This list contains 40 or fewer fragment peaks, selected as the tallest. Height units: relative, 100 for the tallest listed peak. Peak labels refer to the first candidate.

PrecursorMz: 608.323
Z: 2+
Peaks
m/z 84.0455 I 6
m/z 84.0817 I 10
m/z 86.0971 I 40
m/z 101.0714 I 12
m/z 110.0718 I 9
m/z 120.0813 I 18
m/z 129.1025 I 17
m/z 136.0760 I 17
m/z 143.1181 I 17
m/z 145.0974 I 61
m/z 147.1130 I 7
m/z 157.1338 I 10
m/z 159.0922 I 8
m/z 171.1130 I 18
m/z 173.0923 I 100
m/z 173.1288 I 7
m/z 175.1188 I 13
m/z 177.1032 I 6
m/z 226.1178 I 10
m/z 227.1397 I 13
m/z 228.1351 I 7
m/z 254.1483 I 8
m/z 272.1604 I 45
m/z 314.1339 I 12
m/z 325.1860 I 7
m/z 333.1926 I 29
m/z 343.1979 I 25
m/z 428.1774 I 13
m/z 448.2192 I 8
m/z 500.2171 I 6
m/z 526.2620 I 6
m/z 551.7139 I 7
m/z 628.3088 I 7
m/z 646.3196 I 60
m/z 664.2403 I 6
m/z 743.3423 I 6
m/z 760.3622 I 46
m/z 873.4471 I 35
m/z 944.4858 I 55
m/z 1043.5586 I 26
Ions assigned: 147.1130 y1+ +K, 333.1926 y2+ +W, 448.2192 y3+ +D, 646.3196 y5+ +PT, 760.3622 y6+ +N, 873.4471 y7+ +I, 944.4858 y8+ +A, 1043.5586 y9+ +V, 173.0923 b2+ +TA, 272.1604 b3+ +V, 343.1979 b4+ +A, 129.1025 y1-H2O+, 628.3088 y5-H2O+, 743.3423 y6-NH3+, 254.1483 b3-H2O+, 325.1860 b4-H2O+, 145.0974 a2+, 143.1181 AV-CO internal, 171.1130 AV internal, 228.1351 IN internal, 314.1339 PTD internal, 428.1774 NPTD internal, 500.2171 PTDW internal, 84.0817 immonium K-NH3, 86.0971 immonium L/I, 159.0922 immonium W
ID: TAVAINPTDWK, 99%
Modifications: none | Calculated monoisotopic mass: 1214.6295 Da | Matched intensity: 83% | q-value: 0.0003 | Source protein: Enoyl reductase (ER) domain-containing protein (BJF96_g8465, A0A2J8CT75) | Observed mass: 1214.631 Da

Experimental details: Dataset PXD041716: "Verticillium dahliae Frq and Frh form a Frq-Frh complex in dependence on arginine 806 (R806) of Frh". Sample: Verticillium dahliae JR2. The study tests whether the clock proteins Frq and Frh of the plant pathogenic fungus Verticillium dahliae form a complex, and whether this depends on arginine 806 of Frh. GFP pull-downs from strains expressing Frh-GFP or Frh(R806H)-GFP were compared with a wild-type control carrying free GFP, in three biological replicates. Sample conditions: strain: JR2; material: mycelium; medium: simulated xylem medium; time: 2 days; extract: GFP pull-down eluate. Proteins were proteolysed with trypsin. What were the spectra measured on? Q Exactive HF. Multiply charged fragments may be listed at their singly charged m/z, since the data were charge-deconvoluted.